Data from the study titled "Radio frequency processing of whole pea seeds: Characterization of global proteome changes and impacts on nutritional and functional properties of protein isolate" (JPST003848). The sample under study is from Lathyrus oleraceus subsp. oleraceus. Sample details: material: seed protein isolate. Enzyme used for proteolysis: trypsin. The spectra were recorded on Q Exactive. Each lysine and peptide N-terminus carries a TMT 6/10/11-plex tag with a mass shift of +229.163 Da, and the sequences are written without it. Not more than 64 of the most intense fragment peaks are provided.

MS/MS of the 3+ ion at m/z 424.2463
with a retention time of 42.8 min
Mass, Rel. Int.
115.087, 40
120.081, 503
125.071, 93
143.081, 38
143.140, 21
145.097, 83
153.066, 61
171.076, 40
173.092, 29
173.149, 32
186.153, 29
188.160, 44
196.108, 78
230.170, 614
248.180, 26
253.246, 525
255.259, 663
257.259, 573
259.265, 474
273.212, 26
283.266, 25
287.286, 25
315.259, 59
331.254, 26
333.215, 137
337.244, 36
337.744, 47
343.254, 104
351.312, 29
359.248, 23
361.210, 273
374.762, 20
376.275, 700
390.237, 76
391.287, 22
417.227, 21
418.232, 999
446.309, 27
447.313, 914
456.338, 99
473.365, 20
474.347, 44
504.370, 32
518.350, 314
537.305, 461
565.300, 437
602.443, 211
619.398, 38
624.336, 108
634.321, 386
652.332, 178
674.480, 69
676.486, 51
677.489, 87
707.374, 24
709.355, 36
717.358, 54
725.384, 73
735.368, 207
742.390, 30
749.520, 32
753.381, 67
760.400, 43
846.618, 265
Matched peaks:
376.275 y1
447.313 y2
518.350 y3
619.398 y4
361.210 b1
418.232 b2
565.300 b3
652.332 b4
753.381 b5
359.248 y1-NH3
634.321 b4-H2O
735.368 b5-H2O
333.215 a1
390.237 a2
537.305 a3
624.336 a4
725.384 a5
115.087 int(AA-CO)
143.081 int(AA)
145.097 int(TA-CO)
173.092 int(TA)
120.081 Imm-F
230.170 tag ion
Candidates:
1. MGFSTAAK, 99%
Modifications: only the fixed ones; Elemental formula: C51[13C]8H97N11[15N]2O15S; Monoisotopic mass: 1269.7157 Da; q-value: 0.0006; Organism: Pisum sativum; Measured neutral mass: 1269.717 Da; Termini: one end was not made by the enzyme; Residues whose order the peaks leave open: none